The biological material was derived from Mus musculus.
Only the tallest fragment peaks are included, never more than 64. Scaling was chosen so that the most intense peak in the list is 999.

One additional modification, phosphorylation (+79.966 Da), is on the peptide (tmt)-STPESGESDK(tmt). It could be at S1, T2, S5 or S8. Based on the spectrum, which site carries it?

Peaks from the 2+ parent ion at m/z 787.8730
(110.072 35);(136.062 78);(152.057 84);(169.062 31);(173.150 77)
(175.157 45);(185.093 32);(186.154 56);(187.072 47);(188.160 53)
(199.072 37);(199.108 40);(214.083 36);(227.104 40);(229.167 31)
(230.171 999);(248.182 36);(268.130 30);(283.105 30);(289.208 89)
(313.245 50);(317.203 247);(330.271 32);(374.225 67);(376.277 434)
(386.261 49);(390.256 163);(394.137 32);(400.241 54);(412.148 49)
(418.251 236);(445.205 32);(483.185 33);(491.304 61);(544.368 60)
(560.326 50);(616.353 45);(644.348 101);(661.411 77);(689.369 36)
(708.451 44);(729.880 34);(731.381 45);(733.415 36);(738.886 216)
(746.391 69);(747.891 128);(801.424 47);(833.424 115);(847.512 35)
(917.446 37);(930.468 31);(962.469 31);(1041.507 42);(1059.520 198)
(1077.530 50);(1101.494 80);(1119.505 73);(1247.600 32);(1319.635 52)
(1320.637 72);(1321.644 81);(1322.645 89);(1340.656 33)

The site is S8, that is, (tmt)-STPESGES(ph)DK(tmt). S8 fits b5 at 731.381 and b7 at 917.446; the alternative, S5, fails to. Checked against b2 at 418.251, b4 at 644.348 and b5 at 731.381: S8 fits, no fit for T2. b1 at 317.203, b2 at 418.251 and b4 at 644.348: consistent with S8, not with S1.

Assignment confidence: 0.99
Annotated peaks:
* 376.277 = y1
* 491.304 = y2
* 317.203 = b1
* 418.251 = b2
* 644.348 = b4
* 731.381 = b5
* 917.446 = b7
* 560.326 = y3-98
* 689.369 = y4-98
* 746.391 = y5-98
* 833.424 = y6-98
* 962.469 = y7-98
* 1059.520 = y8-98
* 400.241 = b2-18
* 1101.494 = b9-98
* 289.208 = a1
* 390.256 = a2
* 616.353 = a4
* 738.886 = precursor-98^2
* 169.062 = internal GE-18
* 187.072 = internal GE
* 199.108 = internal TP
* 227.104 = internal PE
* 230.171 = tag ion